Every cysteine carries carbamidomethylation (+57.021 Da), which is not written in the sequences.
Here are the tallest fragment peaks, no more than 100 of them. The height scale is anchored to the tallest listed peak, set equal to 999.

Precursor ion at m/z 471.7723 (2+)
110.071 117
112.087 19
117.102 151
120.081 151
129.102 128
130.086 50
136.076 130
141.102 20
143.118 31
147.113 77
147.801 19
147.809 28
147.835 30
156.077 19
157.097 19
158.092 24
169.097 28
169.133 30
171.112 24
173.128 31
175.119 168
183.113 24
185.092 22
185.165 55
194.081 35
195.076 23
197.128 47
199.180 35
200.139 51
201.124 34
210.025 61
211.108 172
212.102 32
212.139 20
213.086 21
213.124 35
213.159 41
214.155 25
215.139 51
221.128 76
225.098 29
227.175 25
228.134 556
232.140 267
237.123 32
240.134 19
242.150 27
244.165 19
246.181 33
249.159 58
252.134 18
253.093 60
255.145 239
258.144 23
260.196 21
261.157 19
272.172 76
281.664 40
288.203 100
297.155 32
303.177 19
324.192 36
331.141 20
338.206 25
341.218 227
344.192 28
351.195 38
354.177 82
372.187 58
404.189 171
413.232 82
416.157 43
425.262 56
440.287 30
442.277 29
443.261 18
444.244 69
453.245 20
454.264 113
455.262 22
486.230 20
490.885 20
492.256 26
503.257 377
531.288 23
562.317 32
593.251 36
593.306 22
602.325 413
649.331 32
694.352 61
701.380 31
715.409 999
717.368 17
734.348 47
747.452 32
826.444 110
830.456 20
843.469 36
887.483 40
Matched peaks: {"y1 +R": 175.119, "y2 +G": 232.140, "y4 +GD": 404.189, "y5 +V": 503.257, "y5++": 252.134, "y6 +V": 602.325, "y7 +L": 715.409, "y8 +Q": 843.469, "b2 +VQ": 228.134, "b3 +L": 341.218, "b4 +V": 440.287, "y1-NH3": 158.092, "y5-NH3": 486.230, "y8-NH3": 826.444, "y8-H2O++": 413.232, "b2-NH3": 211.108, "b3-NH3": 324.192, "a2": 200.139, "internal VG-CO": 129.102, "internal VG": 157.097, "internal LV-CO": 185.165, "internal LV": 213.159, "internal QL-CO": 214.155, "internal QL": 242.150, "imm R-NH3": 112.087}
Possible identities:
#1 VQLVVGDGR, probability 0.99
Explained intensity: 55%
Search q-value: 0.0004
Protein match: Protein-L-isoaspartate(D-aspartate) O-methyltransferase (PCMT1, P22061)
Residues the ladder does not order: G6-D7

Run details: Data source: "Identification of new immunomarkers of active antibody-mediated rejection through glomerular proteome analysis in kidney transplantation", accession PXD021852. The analysed material came from Homo sapiens. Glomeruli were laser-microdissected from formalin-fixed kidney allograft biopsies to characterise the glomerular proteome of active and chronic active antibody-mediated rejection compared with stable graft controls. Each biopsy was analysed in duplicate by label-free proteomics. Enzyme: trypsin. The experiment used Orbitrap Fusion Lumos as its mass spectrometer.